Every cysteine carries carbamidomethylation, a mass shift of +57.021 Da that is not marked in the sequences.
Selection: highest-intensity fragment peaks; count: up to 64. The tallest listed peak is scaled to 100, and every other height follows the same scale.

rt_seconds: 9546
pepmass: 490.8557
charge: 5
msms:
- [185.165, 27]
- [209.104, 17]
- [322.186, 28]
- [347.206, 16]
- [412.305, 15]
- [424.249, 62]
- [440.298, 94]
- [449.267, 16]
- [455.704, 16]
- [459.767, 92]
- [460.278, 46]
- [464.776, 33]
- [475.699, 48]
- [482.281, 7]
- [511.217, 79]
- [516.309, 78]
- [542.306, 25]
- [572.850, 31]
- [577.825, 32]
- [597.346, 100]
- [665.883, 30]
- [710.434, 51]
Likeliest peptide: APNNQHCAQVGELLAHIHLATR
ID confidence: high, 90%
Modifications: only the fixed ones; Molecular formula: C104H168N36O31S; Mass error: +1.0 ppm; Explained intensity: 62%; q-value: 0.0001; Protein's organism: Pseudomonas putida; Precursor neutral mass: 2449.242 Da; Residues the ladder does not order: A1-Q9, G11-E12, H18-L19, A20-R22
Assigned peaks: 347.206 [y3] | 597.346 [y5] | 710.434 [y6] | 424.249 [y7^2] | 459.767 [y8^2] | 516.309 [y9^2] | 572.850 [y10^2] | 665.883 [y12^2] | 511.217 [b9^2] | 209.104 [int. AH] | 322.186 [int. LAH]

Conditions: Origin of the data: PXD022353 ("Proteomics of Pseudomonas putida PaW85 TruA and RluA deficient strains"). The sample was obtained from Pseudomonas putida KT2440. Recorded for this sample: strain: PaW85 (KT2440 isogenic); material: whole cells; genotype: rluA deletion; medium: M9 glucose + casamino acids; time: mid-log phase. The digest was prepared with trypsin. Mass spectrometer used: LTQ Orbitrap XL.